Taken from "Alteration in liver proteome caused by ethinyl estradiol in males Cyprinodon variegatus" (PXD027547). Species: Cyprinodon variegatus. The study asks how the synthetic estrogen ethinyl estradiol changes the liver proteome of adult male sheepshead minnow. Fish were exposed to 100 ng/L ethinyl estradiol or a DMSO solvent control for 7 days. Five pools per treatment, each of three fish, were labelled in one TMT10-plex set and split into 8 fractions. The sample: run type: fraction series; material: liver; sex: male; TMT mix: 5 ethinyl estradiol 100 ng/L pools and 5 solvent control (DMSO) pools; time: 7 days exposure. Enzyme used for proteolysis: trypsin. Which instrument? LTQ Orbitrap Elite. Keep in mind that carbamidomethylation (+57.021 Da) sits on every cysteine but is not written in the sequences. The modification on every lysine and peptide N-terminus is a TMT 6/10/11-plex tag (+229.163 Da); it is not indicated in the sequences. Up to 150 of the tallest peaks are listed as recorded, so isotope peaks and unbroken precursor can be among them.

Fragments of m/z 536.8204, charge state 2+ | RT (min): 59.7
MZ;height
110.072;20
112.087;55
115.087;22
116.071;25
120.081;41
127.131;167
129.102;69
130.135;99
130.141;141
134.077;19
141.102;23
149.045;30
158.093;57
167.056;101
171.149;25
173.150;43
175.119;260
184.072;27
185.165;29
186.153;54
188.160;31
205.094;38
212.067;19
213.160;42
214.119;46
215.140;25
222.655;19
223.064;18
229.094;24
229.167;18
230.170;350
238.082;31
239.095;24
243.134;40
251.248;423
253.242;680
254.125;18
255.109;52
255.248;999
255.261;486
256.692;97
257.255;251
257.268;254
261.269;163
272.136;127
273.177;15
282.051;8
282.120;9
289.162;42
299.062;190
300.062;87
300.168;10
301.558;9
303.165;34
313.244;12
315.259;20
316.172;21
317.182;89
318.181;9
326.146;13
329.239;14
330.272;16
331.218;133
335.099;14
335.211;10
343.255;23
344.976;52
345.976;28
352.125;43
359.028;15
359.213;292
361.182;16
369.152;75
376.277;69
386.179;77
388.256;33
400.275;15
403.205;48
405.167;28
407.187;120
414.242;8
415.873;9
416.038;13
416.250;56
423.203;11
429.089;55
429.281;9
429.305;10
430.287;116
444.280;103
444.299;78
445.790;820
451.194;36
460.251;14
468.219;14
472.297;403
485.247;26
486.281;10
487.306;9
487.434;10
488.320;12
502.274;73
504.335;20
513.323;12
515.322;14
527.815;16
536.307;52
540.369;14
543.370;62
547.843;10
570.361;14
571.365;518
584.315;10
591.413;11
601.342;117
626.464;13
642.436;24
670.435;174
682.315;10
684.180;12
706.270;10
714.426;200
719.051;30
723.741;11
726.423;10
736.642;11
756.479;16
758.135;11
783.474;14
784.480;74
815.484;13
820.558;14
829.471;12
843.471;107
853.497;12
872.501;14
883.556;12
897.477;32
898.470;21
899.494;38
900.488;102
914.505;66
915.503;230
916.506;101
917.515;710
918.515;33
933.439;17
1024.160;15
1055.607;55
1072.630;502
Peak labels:
mz,ion
175.119,y1 +R
289.162,y2 +N
403.205,y3 +N
502.274,y4 +V
601.342,y5 +V
714.426,y6 +I
359.213,b1 +E
472.297,b2 +I
571.365,b3 +V
670.435,b4 +V
784.480,b5 +N
158.093,y1-NH3
272.136,y2-NH3
386.179,y3-NH3
485.247,y4-NH3
584.315,y5-NH3
331.218,a1
444.299,a2
543.370,a3
642.436,a4
756.479,a5
527.815,prec-H2O++
1072.630,prec
112.087,immonium R-NH3
230.170,intact tag
127.131,reporter ion
130.135,reporter ion
130.141,reporter ion
Top hit: EIVVNNR (confidence 99%)
Modified residues: only the fixed ones | Calculated mass: 1071.6239 Da | Explained intensity: 32% | Bond coverage: 6 of 6 | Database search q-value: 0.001 | From protein: L-threonine 3-dehydrogenase, mitochondrial (A0A3Q2DTY4) | Measured neutral mass: 1071.626 Da | Residues the ladder does not order: none